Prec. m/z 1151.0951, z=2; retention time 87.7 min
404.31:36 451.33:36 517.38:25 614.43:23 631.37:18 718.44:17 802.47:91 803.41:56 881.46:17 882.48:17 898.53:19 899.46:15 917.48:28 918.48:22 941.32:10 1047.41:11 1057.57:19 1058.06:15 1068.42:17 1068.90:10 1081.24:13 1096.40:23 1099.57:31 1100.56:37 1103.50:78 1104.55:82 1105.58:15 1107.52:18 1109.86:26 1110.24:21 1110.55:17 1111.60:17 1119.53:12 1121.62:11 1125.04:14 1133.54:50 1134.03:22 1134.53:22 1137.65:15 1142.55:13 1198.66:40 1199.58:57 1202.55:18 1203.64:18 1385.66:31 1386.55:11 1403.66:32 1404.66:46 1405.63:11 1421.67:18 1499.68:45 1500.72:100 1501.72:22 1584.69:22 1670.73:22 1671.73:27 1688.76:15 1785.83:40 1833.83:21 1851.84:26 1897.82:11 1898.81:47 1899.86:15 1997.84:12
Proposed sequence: (tmtpro)-VLNSYW(diox)VGEDSTYK(tmtpro) (fairly confident)
Modifications: a TMTpro tag on the N-terminus, dioxidation on W6 and a TMTpro tag on K14
Calculated monoisotopic mass: 2300.1822 Da
Matched intensity: 38%
Bonds covered: 10 of 13
Source protein: Large ribosomal subunit protein eL15 (RPL15, P61313)
Protein's organism: Homo sapiens
Labelled peaks:
  802.47 y4
  1103.50 y7
  803.41 y4 M+1
  1499.68 b10
  1198.66 b7
  451.33 y1
  404.31 b1
  1403.66 y9-NH3
  1099.57 b6
  917.48 y5
  1671.73 y11 M+1
  517.38 b2
  614.43 y2 or b3-NH3
  1670.73 y11
  1833.83 b13-NH3
  1202.55 y8
  631.37 b3
  718.44 b4
  881.46 b5
  1897.82 y13

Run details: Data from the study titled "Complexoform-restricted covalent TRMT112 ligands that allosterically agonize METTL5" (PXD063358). The sample derives from Homo sapiens. Ramos cells treated with competitors (50 µM, 3 h) then alkyne probes (10 µM, 1 h); lysate click-conjugated to biotin-azide, streptavidin-enriched, on-bead trypsin digest, TMT labelled, fractionated; C18 nanoLC, Orbitrap MS3-based TMT quantification. Sample details: strain: Ramos; material: cells; extract: streptavidin enrichment of probe-labelled proteins (protein-directed ABPP); method: TMT multiplex, MS3, Orbitrap; multiplexed conditions: DMSO or competitors FWG-1A, FWG-1B, FWG-2A, FWG-2B (50 µM, 3 h) followed by alkyne probes FWG-3A, FWG-3B, FWG-4A, FWG-4B (10 µM, 1 h); fraction: 08. The proteins were cleaved with trypsin. Fragment ions were generated by CID. Low-resolution MS/MS; allow 0.5 m/z on fragment masses.